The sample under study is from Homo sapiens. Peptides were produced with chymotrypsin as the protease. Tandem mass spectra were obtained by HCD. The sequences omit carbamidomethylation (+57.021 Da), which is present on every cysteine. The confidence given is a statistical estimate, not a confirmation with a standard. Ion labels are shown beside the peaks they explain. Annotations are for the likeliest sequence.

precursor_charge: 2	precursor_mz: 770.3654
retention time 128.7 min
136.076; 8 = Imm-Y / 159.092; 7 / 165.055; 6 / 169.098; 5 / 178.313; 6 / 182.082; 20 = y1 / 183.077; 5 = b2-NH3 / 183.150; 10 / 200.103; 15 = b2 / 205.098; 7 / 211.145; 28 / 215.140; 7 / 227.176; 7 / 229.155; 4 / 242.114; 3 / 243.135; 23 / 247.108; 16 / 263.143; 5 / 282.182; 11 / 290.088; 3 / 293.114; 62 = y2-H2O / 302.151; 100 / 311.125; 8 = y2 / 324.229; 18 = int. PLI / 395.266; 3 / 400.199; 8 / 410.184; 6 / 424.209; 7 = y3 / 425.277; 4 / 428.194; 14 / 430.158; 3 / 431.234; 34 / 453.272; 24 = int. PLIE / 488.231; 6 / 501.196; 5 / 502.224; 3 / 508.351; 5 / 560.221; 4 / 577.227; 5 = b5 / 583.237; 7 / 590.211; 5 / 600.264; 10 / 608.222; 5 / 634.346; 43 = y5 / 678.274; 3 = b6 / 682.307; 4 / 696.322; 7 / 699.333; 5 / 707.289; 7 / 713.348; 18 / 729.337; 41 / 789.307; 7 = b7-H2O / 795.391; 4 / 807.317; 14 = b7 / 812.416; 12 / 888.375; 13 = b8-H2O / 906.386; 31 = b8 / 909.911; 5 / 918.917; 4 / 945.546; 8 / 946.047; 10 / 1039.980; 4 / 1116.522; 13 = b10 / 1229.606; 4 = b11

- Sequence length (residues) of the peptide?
  Its length is 13 residues.

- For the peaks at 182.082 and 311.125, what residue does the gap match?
  It works out to 129.043, which fits glutamate (E) (residue mass 129.043).

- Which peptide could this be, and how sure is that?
  AQFN(deam)DTEVPLIEY
Assignment confidence: 95%

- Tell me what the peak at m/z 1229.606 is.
  The peak at m/z 1229.606 is assigned to b11, which represents the first 11 residues (AQFNDTEVPLI), charge 1+.

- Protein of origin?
  Dipeptidyl peptidase 4 (DPP4, P27487), residues 226 to 238.

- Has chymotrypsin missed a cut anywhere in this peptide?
  Total missed: 2 (after F3 and L10).